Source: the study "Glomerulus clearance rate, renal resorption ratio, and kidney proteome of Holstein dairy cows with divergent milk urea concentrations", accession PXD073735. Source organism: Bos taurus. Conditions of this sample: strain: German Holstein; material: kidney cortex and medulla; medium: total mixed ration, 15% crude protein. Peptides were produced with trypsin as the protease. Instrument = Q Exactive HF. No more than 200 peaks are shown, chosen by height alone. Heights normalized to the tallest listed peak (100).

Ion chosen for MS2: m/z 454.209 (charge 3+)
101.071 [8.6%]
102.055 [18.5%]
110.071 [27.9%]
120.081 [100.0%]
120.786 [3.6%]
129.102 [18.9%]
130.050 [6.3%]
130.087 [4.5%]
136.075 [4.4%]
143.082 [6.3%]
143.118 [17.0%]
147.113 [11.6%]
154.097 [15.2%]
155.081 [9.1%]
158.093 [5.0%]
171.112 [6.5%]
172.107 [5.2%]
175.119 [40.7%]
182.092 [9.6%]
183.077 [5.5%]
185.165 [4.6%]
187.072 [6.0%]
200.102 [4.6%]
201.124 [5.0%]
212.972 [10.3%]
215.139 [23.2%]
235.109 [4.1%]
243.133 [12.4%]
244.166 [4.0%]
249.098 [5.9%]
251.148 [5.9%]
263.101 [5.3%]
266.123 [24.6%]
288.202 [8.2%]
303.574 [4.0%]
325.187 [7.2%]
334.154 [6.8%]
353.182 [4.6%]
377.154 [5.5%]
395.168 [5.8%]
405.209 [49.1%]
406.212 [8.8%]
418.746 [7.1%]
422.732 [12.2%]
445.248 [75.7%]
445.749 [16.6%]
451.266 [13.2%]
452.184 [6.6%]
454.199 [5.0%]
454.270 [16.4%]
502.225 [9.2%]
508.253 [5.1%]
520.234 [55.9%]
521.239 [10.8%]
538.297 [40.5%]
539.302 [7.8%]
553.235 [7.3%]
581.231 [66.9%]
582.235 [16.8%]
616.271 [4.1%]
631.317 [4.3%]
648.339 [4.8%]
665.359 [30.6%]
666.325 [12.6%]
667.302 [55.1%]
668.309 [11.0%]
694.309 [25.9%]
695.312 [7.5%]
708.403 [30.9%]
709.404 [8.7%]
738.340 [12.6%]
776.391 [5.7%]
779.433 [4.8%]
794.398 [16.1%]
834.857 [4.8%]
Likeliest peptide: HQEGEIFDTER, confident, 99%
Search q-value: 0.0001
Measured neutral mass: 1359.605 Da
Matched peaks: 175.119 = y1, 405.209 = y3, 520.234 = y4, 667.302 = y5, 334.154 = y5++, 266.123 = b2, 395.168 = b3, 452.184 = b4, 581.231 = b5, 694.309 = b6, 158.093 = y1-NH3, 502.225 = y4-H2O, 249.098 = b2-NH3, 377.154 = b3-H2O, 553.235 = a5, 187.072 = internal EG, 215.139 = internal EI-CO, 235.109 = internal FD-CO, 243.133 = internal EI, 263.101 = internal FD, 101.071 = imm(Q), 102.055 = imm(E), 110.071 = imm(H), 120.081 = imm(F), 406.212 = y3 M+1, 521.239 = y4 M+1, 582.235 = b5 M+1, 668.309 = y5 M+1, 695.312 = b6 M+1
Apparently also in the isolation window: QAGLSYIR (2+), giving 200.102 = b2, 288.202 = y2, 451.266 = y3, 538.297 = y4, 708.403 = y6, 779.433 = y7